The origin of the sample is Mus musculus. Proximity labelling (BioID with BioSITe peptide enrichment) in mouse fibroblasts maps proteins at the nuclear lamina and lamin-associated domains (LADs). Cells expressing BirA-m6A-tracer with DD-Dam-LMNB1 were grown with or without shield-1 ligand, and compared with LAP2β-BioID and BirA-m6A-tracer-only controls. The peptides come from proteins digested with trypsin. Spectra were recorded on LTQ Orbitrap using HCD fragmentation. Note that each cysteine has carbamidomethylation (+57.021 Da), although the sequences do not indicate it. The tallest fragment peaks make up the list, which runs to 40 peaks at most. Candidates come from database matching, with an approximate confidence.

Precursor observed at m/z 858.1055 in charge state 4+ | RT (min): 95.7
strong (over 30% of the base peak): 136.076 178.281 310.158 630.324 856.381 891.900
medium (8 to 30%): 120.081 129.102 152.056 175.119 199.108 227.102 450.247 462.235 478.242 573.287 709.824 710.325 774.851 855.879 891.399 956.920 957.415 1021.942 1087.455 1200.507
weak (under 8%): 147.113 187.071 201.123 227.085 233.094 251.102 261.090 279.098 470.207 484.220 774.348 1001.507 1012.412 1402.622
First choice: SSYDYGELDPEMEMAYEGQ(+0.98)YDAYRDQFR
Certainty: more likely than not
Observed mass: 3428.393 Da
Ion assignments:
175.119 y1
450.247 y3
478.242 y7++
710.325 y11++
774.851 y12++
856.381 y13++
891.900 y14++
957.415 y15++
1021.942 y16++
1087.455 y17++
1200.507 y19++
1402.622 y11-NH3
1012.412 b9-H2O
187.071 internal-GE
199.108 internal-PE-CO
227.102 internal-PE
233.094 internal-SY-H2O
251.102 internal-SY
261.090 internal-EM
279.098 internal-YD
120.081 immonium F
136.076 immonium Y